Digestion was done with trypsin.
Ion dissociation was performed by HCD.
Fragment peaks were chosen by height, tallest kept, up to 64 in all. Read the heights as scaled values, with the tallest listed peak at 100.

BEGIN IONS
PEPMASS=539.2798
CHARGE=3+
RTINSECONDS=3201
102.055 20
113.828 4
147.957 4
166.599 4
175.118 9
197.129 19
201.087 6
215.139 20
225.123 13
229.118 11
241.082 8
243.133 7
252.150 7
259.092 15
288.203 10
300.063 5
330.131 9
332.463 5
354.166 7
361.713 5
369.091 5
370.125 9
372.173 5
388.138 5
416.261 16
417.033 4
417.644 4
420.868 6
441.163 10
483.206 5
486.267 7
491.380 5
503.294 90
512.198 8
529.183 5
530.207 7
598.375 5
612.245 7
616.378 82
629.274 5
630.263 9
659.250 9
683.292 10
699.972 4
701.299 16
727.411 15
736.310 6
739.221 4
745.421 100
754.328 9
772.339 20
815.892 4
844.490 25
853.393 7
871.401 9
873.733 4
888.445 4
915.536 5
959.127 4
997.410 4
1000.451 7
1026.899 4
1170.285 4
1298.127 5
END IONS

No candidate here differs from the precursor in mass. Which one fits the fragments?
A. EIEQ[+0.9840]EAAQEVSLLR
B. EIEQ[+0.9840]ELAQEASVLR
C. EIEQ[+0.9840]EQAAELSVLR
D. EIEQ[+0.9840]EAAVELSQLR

D, peptide EIEQ[+0.9840]EAAVELSQLR.

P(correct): 0.99
Marked peaks:
745.421 y6
503.294 y4
616.378 y5
844.490 y7
215.139 a2
102.055 a1
772.339 b7
416.261 y3
701.299 b6
259.092 int(EQ[+0.9840])
727.411 y6-18
225.123 b2-18
229.118 int(VE)
288.203 y2
683.292 b6-18
175.118 y1
630.263 b5
330.131 int(Q[+0.9840]EA)
370.125 int(EQ[+0.9840]E-18)
754.328 b7-18
871.401 b8
241.082 int(EQ[+0.9840]-18)
1000.451 b9
243.133 b2
486.267 y4-17
612.245 b5-18
354.166 b3-18
252.150 y4^2
853.393 b8-18
201.087 int(EA)
915.536 y8
372.173 b3
483.206 b4-18
388.138 int(EQ[+0.9840]E)